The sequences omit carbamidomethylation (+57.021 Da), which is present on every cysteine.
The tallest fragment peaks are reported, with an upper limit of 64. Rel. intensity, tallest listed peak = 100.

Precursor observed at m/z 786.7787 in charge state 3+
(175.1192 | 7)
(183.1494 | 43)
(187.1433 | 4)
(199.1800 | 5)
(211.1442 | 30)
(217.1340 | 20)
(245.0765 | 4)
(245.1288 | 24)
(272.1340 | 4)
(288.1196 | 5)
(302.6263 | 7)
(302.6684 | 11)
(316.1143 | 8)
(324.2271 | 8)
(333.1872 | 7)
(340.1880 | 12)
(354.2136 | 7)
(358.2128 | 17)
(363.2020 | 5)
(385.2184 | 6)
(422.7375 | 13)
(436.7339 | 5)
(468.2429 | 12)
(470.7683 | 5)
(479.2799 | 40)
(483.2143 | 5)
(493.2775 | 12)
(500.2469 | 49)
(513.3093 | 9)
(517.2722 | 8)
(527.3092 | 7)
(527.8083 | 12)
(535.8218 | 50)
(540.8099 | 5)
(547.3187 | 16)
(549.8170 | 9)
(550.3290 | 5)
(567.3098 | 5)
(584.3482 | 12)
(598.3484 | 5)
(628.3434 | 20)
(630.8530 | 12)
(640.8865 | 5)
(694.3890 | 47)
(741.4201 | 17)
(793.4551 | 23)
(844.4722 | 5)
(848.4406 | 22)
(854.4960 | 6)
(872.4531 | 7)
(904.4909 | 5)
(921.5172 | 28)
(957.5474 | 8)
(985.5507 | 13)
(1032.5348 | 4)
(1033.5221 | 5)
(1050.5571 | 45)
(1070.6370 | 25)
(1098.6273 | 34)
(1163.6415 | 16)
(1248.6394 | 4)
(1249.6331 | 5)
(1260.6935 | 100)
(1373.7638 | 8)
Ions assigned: 175.12 (y1 +R) | 333.19 (y3 +TG) | 547.32 (y5 +TI) | 694.39 (y6 +F) | 793.46 (y7 +V) | 921.52 (y8 +Q) | 1050.56 (y9 +E) | 1163.64 (y10 +I) | 1260.69 (y11 +P) | 630.85 (y11^2+) | 1373.76 (y12 +L) | 272.13 (b2 +RD) | 385.22 (b3 +L) | 500.25 (b4 +D) | 628.34 (b5 +K) | 363.20 (b6^2+ +P) | 872.45 (b7 +F) | 436.73 (b7^2+) | 985.55 (b8 +L) | 493.28 (b8^2+) | 1098.63 (b9 +L) | 549.82 (b9^2+) | 598.35 (b10^2+ +P) | 904.49 (y8-NH3) | 1032.53 (y9-H2O) | 1033.52 (y9-NH3) | 517.27 (y9-NH3^2+) | 483.21 (b4-NH3) | 540.81 (b9-H2O^2+) | 844.47 (a7) | 957.55 (a8) | 1070.64 (a9) | 183.15 (internal LP-CO) | 211.14 (internal LP) | 217.13 (internal PF-CO) | 245.13 (internal PF) | 324.23 (internal LLP) | 340.19 (internal PIE) | 358.21 (internal PFL) | 468.24 (internal PIEQ) | 567.31 (internal PIEQV)
Potential peptides:
- RDLDKPFLLPIEQVFTITGR: 99%
Mods: none | Chemical formula: C109H176N28O30 | Calculated monoisotopic mass: 2357.3107 Da | Mass error: +1.5 ppm | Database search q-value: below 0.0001 | Protein: Elongation factor Tu (EmuJ_000102600, A0A087VY79) | Protein's organism: Echinococcus multilocularis | Neutral mass: 2357.314 Da

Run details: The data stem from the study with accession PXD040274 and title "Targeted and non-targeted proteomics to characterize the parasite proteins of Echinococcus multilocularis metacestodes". Taxonomy: Echinococcus multilocularis. Conditions of this sample: material: metacestode vesicle tissue; method: nanoLC C18, Q Exactive, data-dependent label-free. Digestion was done with trypsin. Fragmentation mode: HCD.